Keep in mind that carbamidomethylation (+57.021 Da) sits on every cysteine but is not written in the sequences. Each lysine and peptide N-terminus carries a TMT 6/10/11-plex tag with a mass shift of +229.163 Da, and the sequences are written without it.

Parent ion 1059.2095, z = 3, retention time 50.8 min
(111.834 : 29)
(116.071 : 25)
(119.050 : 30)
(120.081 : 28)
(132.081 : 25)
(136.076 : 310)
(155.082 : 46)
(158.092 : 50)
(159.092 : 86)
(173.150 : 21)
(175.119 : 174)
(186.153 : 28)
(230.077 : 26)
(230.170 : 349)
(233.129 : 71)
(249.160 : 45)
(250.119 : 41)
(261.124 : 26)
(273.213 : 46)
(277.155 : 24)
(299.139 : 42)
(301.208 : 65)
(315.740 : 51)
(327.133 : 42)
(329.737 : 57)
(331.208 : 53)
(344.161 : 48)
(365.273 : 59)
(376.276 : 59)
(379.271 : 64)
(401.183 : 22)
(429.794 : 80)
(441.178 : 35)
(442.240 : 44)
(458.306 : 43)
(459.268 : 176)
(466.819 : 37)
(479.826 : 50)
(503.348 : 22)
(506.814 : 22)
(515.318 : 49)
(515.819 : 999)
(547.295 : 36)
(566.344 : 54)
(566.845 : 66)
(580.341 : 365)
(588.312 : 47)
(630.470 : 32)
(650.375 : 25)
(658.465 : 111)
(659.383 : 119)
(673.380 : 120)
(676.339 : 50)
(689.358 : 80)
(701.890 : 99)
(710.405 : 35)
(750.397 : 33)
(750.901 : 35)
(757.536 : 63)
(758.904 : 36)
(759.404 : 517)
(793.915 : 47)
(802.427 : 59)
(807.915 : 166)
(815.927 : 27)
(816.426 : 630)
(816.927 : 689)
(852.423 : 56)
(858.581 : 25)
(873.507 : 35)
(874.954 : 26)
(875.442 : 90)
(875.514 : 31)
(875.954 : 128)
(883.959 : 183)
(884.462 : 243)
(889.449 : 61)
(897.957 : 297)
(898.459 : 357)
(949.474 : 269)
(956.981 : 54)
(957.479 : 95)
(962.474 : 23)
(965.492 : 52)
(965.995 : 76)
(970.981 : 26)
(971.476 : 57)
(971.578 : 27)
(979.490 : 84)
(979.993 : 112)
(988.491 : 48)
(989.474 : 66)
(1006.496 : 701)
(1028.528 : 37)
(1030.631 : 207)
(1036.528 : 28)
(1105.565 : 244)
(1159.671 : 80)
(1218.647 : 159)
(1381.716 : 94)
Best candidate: AKVTGDEWGDNYYLVGPYTEQGVR (0.99)
Formula: C138[13C]8H217N33[15N]2O44
Calculated mass: 3174.6028 Da
Error: +1.2 ppm
Bond coverage: 22 of 23
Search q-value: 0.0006
From protein: Glycogen [starch] synthase, muscle (Gys1, Q9Z1E4)
Location: 51-74
Species: Mus musculus
Residues whose order the peaks leave open: G22-V23
Assignments:
136.076  Y immonium
155.082  internal GP
158.092  y1-NH3
159.092  W immonium
175.119  y1
230.077  internal DN
230.170  cleaved tag
233.129  internal PY-CO
249.160  internal YL-CO
261.124  internal PY
273.213  a1
277.155  internal YL
299.139  internal YY-CO
301.208  b1
327.133  internal YY
329.737  b2^2+
331.208  y3
379.271  b3^2+
429.794  b4^2+
441.178  internal NYY
442.240  y4-NH3
458.306  b5^2+
459.268  y4
506.814  b6-H2O^2+
515.819  b6^2+
580.341  b7^2+
588.312  y5
630.470  a2
658.465  b2
673.380  b8^2+
689.358  y6
701.890  b9^2+
750.397  b10-H2O^2+
750.901  b10-H2O^2+ isotope
757.536  b3
759.404  b10^2+
807.915  b11-NH3^2+
816.426  b11^2+
816.927  b11^2+ isotope
852.423  y7
858.581  b4
889.449  b12-NH3^2+
897.957  b12^2+
898.459  b12^2+ isotope
949.474  y8
970.981  b13-NH3^2+
971.476  b13-NH3^2+ isotope
979.490  b13^2+
979.993  b13^2+ isotope
988.491  y9-H2O
989.474  y9-NH3
1006.496  y9
1030.631  b6
1105.565  y10
1159.671  b7
1218.647  y11
1381.716  y12

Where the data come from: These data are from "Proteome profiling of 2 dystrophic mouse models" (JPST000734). Source organism: Mus musculus. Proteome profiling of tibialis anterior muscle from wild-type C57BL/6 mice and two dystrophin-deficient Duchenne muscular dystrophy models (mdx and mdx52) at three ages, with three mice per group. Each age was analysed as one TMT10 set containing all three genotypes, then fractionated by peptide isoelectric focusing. Experimental condition: strain: C57BL/6 background; material: tibialis anterior muscle; health: mixed: healthy and Duchenne muscular dystrophy models; time: 16 weeks of age; multiplexed genotypes: wild type, mdx, mdx52 (3 mice each); fraction: IEF fraction 37. Protease for the digest: trypsin. Peptides were fragmented with HCD and the spectra were recorded on Q Exactive.